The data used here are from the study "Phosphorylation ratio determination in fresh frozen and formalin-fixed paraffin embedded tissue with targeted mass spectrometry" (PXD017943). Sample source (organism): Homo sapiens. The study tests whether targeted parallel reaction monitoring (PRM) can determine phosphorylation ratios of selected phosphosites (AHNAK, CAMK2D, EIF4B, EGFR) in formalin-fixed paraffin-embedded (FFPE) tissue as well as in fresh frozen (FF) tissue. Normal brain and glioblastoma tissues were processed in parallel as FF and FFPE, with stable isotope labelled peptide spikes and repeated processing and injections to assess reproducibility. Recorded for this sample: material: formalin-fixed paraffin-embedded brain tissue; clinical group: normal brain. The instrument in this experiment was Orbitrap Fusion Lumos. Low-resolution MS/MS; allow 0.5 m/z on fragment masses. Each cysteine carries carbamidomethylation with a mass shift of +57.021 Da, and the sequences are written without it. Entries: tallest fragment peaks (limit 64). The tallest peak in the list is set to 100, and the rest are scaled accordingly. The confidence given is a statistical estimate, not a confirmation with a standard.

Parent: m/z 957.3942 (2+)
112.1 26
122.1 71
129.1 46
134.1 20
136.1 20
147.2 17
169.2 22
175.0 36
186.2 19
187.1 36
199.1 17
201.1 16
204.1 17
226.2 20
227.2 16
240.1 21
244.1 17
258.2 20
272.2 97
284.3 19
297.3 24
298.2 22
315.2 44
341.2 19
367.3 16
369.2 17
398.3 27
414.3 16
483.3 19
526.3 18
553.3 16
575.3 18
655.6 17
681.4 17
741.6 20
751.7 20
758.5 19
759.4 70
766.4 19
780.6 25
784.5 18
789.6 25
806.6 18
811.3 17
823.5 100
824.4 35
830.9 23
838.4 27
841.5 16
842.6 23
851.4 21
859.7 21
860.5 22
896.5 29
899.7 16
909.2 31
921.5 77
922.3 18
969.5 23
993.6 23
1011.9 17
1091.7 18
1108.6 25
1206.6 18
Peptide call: GEQVS[Phospho]QNGLPAEQGS[Phospho]PR (99%)
Elemental formula: C71H118N24O34P2; Protein: Spectrin beta chain, non-erythrocytic 1 (SPTBN1, Q01082); Organism: Homo sapiens
Fragment ions:
- 169.2: b2-H2O
- 175.0: y1
- 187.1: b2
- 272.2: y2
- 297.3: b3-H2O
- 315.2: b3
- 341.2: y3-H3PO4
- 398.3: y4-H3PO4
- 414.3: b4
- 483.3: b5-H3PO4
- 526.3: y5-H3PO4
- 553.3: a5
- 681.4: a6
- 823.5: b7 or y8-H3PO4
- 921.5: y8
- 922.3: y8 13C
- 993.6: y10-H3PO4 or b9
- 1091.7: y10